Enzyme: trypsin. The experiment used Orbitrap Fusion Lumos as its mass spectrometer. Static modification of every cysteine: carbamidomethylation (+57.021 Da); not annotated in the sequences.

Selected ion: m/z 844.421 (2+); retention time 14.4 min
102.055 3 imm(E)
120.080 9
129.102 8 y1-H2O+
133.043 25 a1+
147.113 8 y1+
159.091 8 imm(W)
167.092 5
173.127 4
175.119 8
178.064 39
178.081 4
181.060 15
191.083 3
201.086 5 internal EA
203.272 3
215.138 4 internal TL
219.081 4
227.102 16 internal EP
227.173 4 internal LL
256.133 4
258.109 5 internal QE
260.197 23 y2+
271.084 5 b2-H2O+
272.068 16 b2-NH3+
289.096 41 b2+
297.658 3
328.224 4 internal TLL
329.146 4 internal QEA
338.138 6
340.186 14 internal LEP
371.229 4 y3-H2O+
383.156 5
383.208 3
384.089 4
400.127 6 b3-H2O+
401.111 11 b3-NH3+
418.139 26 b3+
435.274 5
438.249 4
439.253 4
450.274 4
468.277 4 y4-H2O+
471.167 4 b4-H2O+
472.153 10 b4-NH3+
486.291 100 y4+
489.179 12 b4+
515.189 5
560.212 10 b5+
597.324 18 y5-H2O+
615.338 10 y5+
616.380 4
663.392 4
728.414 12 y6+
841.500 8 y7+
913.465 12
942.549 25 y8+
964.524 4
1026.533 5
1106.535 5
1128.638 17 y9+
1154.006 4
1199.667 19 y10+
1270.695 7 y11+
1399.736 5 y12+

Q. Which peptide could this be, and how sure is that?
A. CQEAAWTLLEPELK [high, 99%]

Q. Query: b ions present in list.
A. b2, b3, b4 and b5.

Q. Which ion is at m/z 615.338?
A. The peak at m/z 615.338 is y5+: the last 5 residues (EPELK), charge 1+.